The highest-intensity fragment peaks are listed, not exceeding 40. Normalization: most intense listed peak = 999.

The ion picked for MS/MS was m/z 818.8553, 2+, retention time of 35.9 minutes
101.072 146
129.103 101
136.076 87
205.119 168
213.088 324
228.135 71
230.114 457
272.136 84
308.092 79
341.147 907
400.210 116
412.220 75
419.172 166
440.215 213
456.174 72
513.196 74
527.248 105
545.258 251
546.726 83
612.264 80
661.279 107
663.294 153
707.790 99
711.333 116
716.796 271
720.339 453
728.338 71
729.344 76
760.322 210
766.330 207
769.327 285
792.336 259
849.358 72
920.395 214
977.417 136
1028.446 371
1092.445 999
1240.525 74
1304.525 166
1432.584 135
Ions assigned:
  101.072 imm. Q
  205.119 y(2)
  213.088 internal DP
  228.135 internal QV
  272.136 b(2)
  341.147 internal PDQ
  419.172 b(3)
  440.215 internal PDQV
  456.174 internal DPDQ
  527.248 y(5)-H2O
  545.258 y(5)
  546.726 b(10)++
  663.294 b(5)
  707.790 b(13)-H2O++
  716.796 b(13)++
  728.338 b(6)-CH4SO
  766.330 b(14)++
  792.336 b(6)
  849.358 b(7)
  920.395 b(8)
  977.417 b(9)
  1028.446 b(10)-CH4SO
  1092.445 b(10)
  1240.525 b(12)-CH4SO
  1304.525 b(12)
  1432.584 b(13)
Sequences that fit:
  DRM[+15.9949]PFEGAGDPDQVS: high
Molecular formula: C67H101N19O27S
Matched intensity: 72%
Source protein: VIP peptides (Vip, P32648)
Position in protein: 39-53
Species: Mus musculus
Order taken from the database: D1-R2, P4-F5, P11-D12

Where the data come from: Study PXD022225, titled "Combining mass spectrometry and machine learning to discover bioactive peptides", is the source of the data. The sample originates from Mus musculus. The peptides were analyzed without enzymatic digestion. MS/MS fragmentation: HCD.